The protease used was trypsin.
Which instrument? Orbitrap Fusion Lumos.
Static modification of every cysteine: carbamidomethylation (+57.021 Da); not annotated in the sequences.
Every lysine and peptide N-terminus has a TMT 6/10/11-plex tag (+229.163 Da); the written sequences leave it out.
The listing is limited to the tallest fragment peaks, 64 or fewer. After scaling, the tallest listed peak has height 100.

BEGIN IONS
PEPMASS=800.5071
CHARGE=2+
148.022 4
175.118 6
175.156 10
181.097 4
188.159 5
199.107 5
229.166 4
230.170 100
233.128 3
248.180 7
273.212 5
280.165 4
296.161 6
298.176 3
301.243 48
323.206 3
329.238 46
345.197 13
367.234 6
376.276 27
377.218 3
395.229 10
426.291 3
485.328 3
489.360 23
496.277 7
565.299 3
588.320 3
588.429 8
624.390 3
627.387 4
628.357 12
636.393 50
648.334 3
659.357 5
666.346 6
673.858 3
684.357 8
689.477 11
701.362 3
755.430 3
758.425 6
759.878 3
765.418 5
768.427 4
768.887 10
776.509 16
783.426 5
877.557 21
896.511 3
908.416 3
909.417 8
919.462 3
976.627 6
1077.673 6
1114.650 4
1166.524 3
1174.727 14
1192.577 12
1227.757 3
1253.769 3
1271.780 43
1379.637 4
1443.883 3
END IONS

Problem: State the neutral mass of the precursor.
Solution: 1599.000 Da, obtained as 2 × (m/z − 1.00728).

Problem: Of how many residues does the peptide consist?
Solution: Its length is 11 residues.

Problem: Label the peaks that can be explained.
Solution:
PT-H2O internal: 181.097
PT internal: 199.107
whole tag: 230.170
PTV-H2O internal: 280.165
PPT internal: 296.161
PTV internal: 298.176
a(1): 301.243
b(1): 329.238
y(1): 376.276
PPTV internal: 395.229
b(2): 426.291
y(2): 489.360
PPTVT internal: 496.277
y(3): 588.429
b(4): 624.390
y(10)-H2O²⁺: 627.387
y(10)²⁺: 636.393
y(4): 689.477
y(5): 776.509
y(6): 877.557
y(7): 976.627
y(8): 1077.673
y(9): 1174.727
y(10)-H2O: 1253.769
y(10): 1271.780

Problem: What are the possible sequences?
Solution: VPPTVTSTVLK
Match probability: 0.99